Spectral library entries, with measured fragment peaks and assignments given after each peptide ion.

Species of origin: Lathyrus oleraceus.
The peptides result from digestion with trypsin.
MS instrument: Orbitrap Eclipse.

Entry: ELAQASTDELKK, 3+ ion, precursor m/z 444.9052
89.071	75	?
101.071	73	immonium Q
102.055	68	a1
113.071	80	?
129.066	116	?
129.102	564	y1-H2O
130.086	180	y1-NH3
131.081	77	int AS-CO
141.066	78	int AS-H2O
143.081	79	?
147.113	273	y1
155.081	157	?
159.076	68	int AS
166.050	103	?
171.076	64	?
172.108	72	int AQ-CO
183.077	340	?
197.129	999	?
200.103	542	int AQ
215.139	718	a2
217.082	82	int TD
225.124	156	b2-H2O
242.187	139	int LK
243.134	100	b2
245.077	103	int DE
257.197	70	y2-H2O
268.166	113	?
271.141	98	int AQA
275.208	324	y2
296.161	131	b3-H2O
313.188	137	int LAQ
346.125	122	int TDE
352.846	100	?
358.204	83	y6-H2O^2
367.209	194	y6^2
384.202	165	?
388.293	224	y3
401.179	76	?
401.720	89	y7-H2O^2
410.725	399	y7^2
424.219	77	b4-H2O
433.157	84	int STDE
437.235	65	y8-H2O^2
468.174	63	?
483.750	72	?
486.185	85	?
492.755	96	?
499.325	88	y4-H2O
501.268	397	y9-H2O^2
501.760	805	y9-NH3^2
517.335	281	y4
528.273	437	?
545.792	112	y10^2
614.242	80	?
615.227	71	?
632.362	505	y5
690.360	140	?
727.331	62	?
733.410	559	y6
767.395	70	?
820.442	640	y7
873.461	77	y8-H2O
891.478	766	y8
1002.510	166	y9-NH3
Estimated confidence: almost certain, 99%

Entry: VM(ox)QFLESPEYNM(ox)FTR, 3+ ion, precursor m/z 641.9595
120.081	213	immonium F
129.102	178	?
136.076	319	immonium Y
143.118	137	?
147.113	111	?
166.086	157	?
175.119	278	y1
181.496	115	?
185.093	96	?
197.129	133	?
199.108	175	?
201.123	128	?
213.088	147	?
225.123	82	?
227.103	266	?
247.112	204	b2
253.117	146	?
276.102	154	?
311.174	79	b3-CH4SO
314.134	111	int ESP
317.112	80	?
326.171	182	?
375.170	200	b3
423.173	134	int M(ox)QF
423.236	163	y3
441.199	266	?
505.240	134	y8-CH4SO^2
522.239	293	b4
537.243	320	y8^2
570.268	116	y4
585.831	217	?
592.832	999	?
620.310	326	?
624.263	141	?
625.250	135	?
635.319	140	b5
684.315	307	y5
702.411	123	?
746.423	107	?
748.417	96	?
767.370	126	?
783.381	436	y6-CH4SO
787.445	104	?
815.484	89	?
847.380	415	y6
877.956	248	?
895.422	110	?
912.421	215	y7-CH4SO
943.566	100	?
958.394	99	?
976.424	250	y7
1009.476	329	y8-CH4SO
1013.524	319	?
1073.495	218	?
1074.472	165	?
1087.602	277	?
1432.002	98	?
Estimated confidence: almost certain, 99%

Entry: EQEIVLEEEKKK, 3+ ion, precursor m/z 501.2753
102.055	129	a1
129.065	559	?
129.102	434	y1-H2O
130.086	115	y1-NH3
136.076	56	?
147.113	191	y1
175.119	59	?
185.165	478	int IV-CO
195.076	113	?
197.128	166	?
212.103	299	?
213.160	221	int IV
215.139	571	int EI-CO
223.072	146	?
225.124	65	int EI-H2O
240.098	780	b2-H2O
240.134	128	?
241.082	178	b2-NH3
243.134	328	int EI
257.197	136	y2-H2O
258.109	96	b2
275.208	155	y2
322.193	75	y5-H2O^2
324.192	75	int EIV-H2O
341.146	61	?
342.203	128	int EIV
352.115	276	?
369.141	470	b3-H2O
372.177	61	int LEE
377.709	55	?
386.714	176	y6-H2O^2
387.150	54	b3
395.719	144	y6^2
403.304	163	y3
419.193	215	?
434.251	55	?
437.204	165	?
443.257	157	y7-H2O^2
452.262	907	y7^2
454.231	85	?
465.199	60	?
482.225	89	b4-H2O
492.790	153	y8-H2O^2
514.337	54	y4-H2O
532.346	163	y4
558.337	256	y9^2
604.846	53	?
613.854	324	y10-H2O^2
622.859	304	y10^2
626.317	52	?
643.378	115	y5-H2O
644.328	101	?
661.389	485	y5
669.369	96	?
678.376	149	y11-NH3^2
757.410	149	?
772.421	243	y6-H2O
775.419	82	?
790.431	999	y6
856.478	97	?
874.488	57	?
885.503	64	y7-H2O
903.514	891	y7
1002.582	371	y8
Estimated confidence: almost certain, 99%

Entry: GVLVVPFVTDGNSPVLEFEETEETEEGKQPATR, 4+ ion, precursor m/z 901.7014
120.080	156	immonium F
129.102	249	a2
169.134	177	int VP-CO
185.165	156	?
197.128	142	int VP
217.134	347	int PF-CO
225.160	166	?
230.130	148	?
245.129	339	int PF
256.166	122	?
258.123	139	?
270.109	136	?
270.182	698	b3
341.255	178	a4
344.197	184	int VPF
369.250	725	b4
440.326	180	a5
444.258	559	y4
445.251	112	?
468.319	360	b5
560.272	163	int PFVTD
572.317	275	y5
580.286	116	?
648.373	354	?
705.358	999	?
708.335	278	y18^3
736.841	130	?
738.349	178	y13^2
744.386	134	?
757.432	308	y7
803.374	187	?
818.407	180	?
867.397	285	y15^2
884.454	140	?
886.474	188	y8
893.472	341	?
931.528	224	?
940.930	416	y16^2
983.484	219	?
996.434	117	?
997.465	110	?
1005.458	367	y17^2
1014.486	171	?
1015.510	200	y9
1040.491	212	?
1046.161	201	y28^3
1061.996	552	y18^2
1078.582	114	?
1079.514	214	?
1081.583	166	?
1111.543	132	?
1116.567	246	y10
1135.615	310	?
1143.538	126	?
1160.055	750	y20^2
1203.570	142	y21^2
1206.651	210	?
1245.603	162	y11
1289.106	162	y23^2
1346.628	124	y24^2
1374.651	164	y12
1397.146	219	y25^2
1415.656	176	?
1528.818	274	?
Estimated confidence: almost certain, 99%